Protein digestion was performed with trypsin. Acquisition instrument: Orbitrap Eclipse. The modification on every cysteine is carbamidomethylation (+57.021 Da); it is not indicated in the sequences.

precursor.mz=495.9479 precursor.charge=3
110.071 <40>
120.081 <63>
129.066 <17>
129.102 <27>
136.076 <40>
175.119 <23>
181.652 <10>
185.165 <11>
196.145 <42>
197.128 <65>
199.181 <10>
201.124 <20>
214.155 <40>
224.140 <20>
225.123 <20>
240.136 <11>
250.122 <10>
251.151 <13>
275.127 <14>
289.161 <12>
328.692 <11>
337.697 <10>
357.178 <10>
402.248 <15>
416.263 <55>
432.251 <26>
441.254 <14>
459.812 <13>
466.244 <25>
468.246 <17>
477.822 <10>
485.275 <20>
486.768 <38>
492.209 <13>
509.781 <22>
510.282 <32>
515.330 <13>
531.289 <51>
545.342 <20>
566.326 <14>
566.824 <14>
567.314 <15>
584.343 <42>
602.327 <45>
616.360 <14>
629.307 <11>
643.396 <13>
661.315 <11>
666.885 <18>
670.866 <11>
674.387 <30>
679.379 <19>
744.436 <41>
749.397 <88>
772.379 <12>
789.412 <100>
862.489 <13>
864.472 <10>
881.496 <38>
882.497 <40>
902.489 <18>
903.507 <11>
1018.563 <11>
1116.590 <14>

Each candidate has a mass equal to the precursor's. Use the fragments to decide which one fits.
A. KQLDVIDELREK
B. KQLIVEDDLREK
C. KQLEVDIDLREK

Best fit: A
Matches among the b and y ions: 9 for A, 4 for B and 4 for C.

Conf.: very strong, 99%
Assignments: y6 789.412, b2-H2O++ 120.081, b5 584.343, y5 674.387, y1-H2O 129.102, y4 545.342, b4 485.275, y11++ 679.379, y7 902.489, b4-NH3 468.246, b5-NH3 567.314, y9 1116.590, b5-H2O 566.326, y6-NH3 772.379, y5-H2O++ 328.692, y11-NH3++ 670.866, b2-NH3 240.136, y5++ 337.697, QLD internal 357.178
Probably mixed in: QLGANYTVLHHTQLLNR/4 at m/z 495.27, with y1 175.119, y2 289.161, y3 402.248, y4 515.330, y6 744.436, y7 881.496, y8 1018.563